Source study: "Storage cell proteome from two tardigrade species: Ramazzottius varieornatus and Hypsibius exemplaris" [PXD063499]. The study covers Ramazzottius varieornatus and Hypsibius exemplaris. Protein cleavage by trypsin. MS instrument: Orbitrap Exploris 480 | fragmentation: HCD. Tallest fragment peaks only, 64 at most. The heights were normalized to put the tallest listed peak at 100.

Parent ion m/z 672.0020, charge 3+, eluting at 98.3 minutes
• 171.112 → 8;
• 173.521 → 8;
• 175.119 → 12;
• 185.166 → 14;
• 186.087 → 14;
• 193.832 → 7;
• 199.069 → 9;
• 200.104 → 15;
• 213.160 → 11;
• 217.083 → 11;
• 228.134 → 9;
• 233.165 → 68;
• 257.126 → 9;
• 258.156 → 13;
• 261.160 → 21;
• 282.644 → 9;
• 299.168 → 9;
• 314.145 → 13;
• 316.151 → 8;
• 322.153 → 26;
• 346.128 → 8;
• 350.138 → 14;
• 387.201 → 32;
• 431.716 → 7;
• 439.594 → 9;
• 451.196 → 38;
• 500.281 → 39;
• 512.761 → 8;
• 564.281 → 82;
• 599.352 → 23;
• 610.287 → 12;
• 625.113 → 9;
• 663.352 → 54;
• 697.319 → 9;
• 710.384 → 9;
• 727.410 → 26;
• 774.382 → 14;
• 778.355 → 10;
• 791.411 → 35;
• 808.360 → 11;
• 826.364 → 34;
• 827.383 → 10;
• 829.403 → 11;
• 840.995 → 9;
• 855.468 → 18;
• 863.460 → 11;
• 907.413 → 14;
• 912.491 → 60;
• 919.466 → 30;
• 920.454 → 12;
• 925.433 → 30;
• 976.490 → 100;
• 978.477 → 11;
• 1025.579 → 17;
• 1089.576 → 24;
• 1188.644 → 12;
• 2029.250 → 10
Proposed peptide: FLYGESEVIGGAQVLEM[+15.9949]R - very strong, 99%
PTMs: oxidation on M17
Elemental formula: C89H140N22O29S
Calculated monoisotopic mass: 2012.9877 Da
Error: -1.8 ppm
Backbone bonds with an ion: 13 of 17
From protein: Serpin domain-containing protein (RvY_07940-1, A0A1D1V6U2)
Order not shown by the fragments: F1-L2, Y3-E5, G11-A12
Labelled peaks: 171.112: IG internal; 175.119: y1; 185.166: VI-28 internal; 186.087: GGA internal; 200.104: AQ internal; 213.160: VI internal; 217.083: ES internal; 228.134: QV internal; 233.165: a2; 257.126: GAQ internal; 258.156: y2-64; 261.160: b2; 282.644: y4^2+; 314.145: GGAQ internal; 316.151: SEV internal; 322.153: y2; 346.128: ESE internal; 387.201: y6-18^2+; 451.196: y3; 500.281: y4-64; 564.281: y4; 599.352: y5-64; 610.287: b5; 663.352: y5; 697.319: b6; 727.410: y6-64; 774.382: y6-17; 791.411: y6; 808.360: b7-18; 826.364: b7; 855.468: y8-64; 907.413: b8-18; 912.491: y9-64; 919.466: y8; 925.433: b8; 976.490: y9; 1025.579: y10-64; 1089.576: y10; 1188.644: y11